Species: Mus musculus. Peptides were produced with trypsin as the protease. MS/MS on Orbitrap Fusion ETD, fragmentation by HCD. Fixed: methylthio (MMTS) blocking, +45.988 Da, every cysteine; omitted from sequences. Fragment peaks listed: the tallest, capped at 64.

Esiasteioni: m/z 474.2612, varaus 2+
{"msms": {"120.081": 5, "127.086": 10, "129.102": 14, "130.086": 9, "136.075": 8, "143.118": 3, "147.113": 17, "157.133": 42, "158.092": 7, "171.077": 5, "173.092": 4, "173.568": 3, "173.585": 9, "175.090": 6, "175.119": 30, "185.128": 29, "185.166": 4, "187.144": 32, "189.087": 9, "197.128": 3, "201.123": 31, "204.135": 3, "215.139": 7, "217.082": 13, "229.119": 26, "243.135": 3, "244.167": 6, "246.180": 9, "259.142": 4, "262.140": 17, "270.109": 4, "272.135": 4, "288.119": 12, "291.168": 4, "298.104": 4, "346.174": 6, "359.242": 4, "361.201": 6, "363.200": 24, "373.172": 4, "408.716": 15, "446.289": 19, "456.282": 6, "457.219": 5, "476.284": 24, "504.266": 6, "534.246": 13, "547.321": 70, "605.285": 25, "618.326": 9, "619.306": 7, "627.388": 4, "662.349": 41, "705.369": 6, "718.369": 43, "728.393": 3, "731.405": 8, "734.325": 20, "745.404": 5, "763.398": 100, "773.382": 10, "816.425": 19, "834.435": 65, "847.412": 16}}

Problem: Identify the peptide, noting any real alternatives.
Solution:
* IATDALSTR - high, 99%

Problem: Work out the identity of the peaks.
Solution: [(157.133, "a2"), (158.092, "y1-NH3"), (171.077, "ST-H2O internal"), (173.092, "AT internal"), (175.119, "y1"), (185.128, "b2"), (189.087, "ST internal"), (201.123, "LS internal"), (217.082, "TD internal"), (259.142, "y2-NH3"), (270.109, "ATD-H2O internal"), (288.119, "ATD internal"), (346.174, "y3-NH3"), (363.200, "y3"), (408.716, "y8-H2O^2+"), (476.284, "y4"), (547.321, "y5"), (662.349, "y6"), (763.398, "y7"), (816.425, "y8-H2O"), (834.435, "y8")]

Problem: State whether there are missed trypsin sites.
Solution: Zero missed sites.

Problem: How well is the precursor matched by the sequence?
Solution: Computed m/z 474.2615, giving -0.5 ppm error.

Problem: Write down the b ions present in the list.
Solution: b2.

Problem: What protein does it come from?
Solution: Mast cell carboxypeptidase A (Cpa3, P15089), residues 333 to 341.